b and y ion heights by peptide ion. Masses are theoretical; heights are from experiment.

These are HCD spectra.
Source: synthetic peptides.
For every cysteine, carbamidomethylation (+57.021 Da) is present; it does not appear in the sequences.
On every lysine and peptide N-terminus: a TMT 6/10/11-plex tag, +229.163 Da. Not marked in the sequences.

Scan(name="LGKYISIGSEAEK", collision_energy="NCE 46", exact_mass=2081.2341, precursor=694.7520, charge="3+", mz=np.array([343.254,376.276,379.270,400.276,460.802,505.318,517.344,560.860,576.355,617.402,645.913,689.429,705.398,753.950,757.534,792.430,849.452,870.501,920.597,962.536,1033.681,1049.568,1120.713,1162.652]), h=np.array([42,100,44,25,63,35,40,46,42,6,11,8,11,5,14,13,28,2,13,8,7,11,4,4]), assignment=["b1+","y1+","b3++","b2+","b4++","y2+","b5++","b6++","y3+","b7++","b8++","b9++","y4+","b10++","b3+","y5+","y6+","y12++","b4+","y7+","b5+","y8+","b6+","y9+"])

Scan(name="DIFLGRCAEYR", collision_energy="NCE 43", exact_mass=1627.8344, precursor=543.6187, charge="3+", mz=np.array([175.119,338.182,345.197,349.650,427.701,456.211,458.281,466.282,467.225,512.753,538.262,546.297,581.816,586.287,605.350,642.830,646.337,698.293,718.434,727.869,775.455]), h=np.array([65,100,78,1,2,4,84,15,8,4,15,7,8,6,60,26,24,23,10,3,6]), assignment=["y1+","y2+","b1+","y5++","y6++","y7++","b2+","b6++","y3+","y8++","y4+","b7++","b8++","y9++","b3+","y10++","b9++","y5+","b4+","b10++","b5+"])

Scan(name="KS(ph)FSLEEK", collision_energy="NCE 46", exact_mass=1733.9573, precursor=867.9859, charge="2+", mz=np.array([376.276,505.318,587.428,634.361,747.445,834.477,981.545]), h=np.array([100,55,72,29,18,14,5]), assignment=["y1+","y2+","b1+","y3+","y4+","y5+","y6+"])

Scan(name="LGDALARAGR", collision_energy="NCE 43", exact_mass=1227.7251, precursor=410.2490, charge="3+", mz=np.array([175.119,230.143,232.140,265.662,303.178,322.204,343.254,357.722,400.276,415.236,443.746,463.785,515.303,530.316,586.340,699.424,714.437,770.461,886.485]), h=np.array([24,3,8,5,28,4,10,59,14,2,8,2,100,2,23,4,1,1,1]), assignment=["y1+","y4++","y2+","y5++","y3+","y6++","b1+","y7++","b2+","y8++","y9++","b7++","b3+","y5+","b4+","b5+","y7+","b6+","y9+"])

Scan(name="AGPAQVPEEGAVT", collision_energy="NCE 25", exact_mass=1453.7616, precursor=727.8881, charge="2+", mz=np.array([219.134,526.319,654.377,702.330,753.446,979.541,1108.584,1165.605,1236.642]), h=np.array([7,2,15,11,100,5,3,2,13]), assignment=["y2+","b4+","b5+","y7+","b6+","b8+","b9+","b10+","b11+"])

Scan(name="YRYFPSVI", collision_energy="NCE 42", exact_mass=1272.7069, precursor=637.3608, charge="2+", mz=np.array([132.102,231.170,318.202,393.234,415.255,430.237,478.763,522.279,549.335,562.324,571.813,712.398,859.466,881.488,956.519,1043.551]), h=np.array([32,34,4,25,21,46,61,100,32,5,12,16,23,4,5,27]), assignment=["y1+","y2+","y3+","b1+","y4+","b4++","b5++","b6++","b2+","y5+","b7++","b3+","b4+","y7+","b5+","b6+"])

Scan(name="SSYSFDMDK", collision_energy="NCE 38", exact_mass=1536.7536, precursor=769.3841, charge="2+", mz=np.array([317.202,376.276,404.234,491.303,567.298,622.343,654.330,737.370,801.398,884.439,916.425,971.471,1047.465,1134.534,1162.492,1221.566]), h=np.array([31,100,38,14,22,49,25,15,9,10,55,16,5,7,28,9]), assignment=["b1+","y1+","b2+","y2+","b3+","y3+","b4+","y4+","b5+","y5+","b6+","y6+","b7+","y7+","b8+","y8+"])

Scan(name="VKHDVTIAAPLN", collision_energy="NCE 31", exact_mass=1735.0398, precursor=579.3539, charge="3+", mz=np.array([133.061,246.145,329.239,343.198,343.752,414.235,469.795,519.329,569.853,626.395,661.913,697.432,745.958,802.500]), h=np.array([26,5,1,30,1,3,15,8,31,31,79,100,5,6]), assignment=["y1+","y2+","b1+","y3+","b2++","y4+","b4++","b5++","b6++","b7++","b8++","b9++","b10++","b11++"])

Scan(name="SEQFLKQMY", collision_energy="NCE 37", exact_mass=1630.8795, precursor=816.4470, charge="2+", mz=np.array([182.081,317.202,441.180,446.245,574.303,596.361,660.390,721.372,725.910,798.438,834.456,911.522,1058.591,1186.649,1191.714,1315.692]), h=np.array([7,35,2,62,80,80,100,92,33,56,68,33,21,13,3,10]), assignment=["y1+","b1+","y3+","b2+","b3+","b6++","b7++","b4+","b8++","y4+","b5+","y5+","y6+","y7+","b6+","y8+"])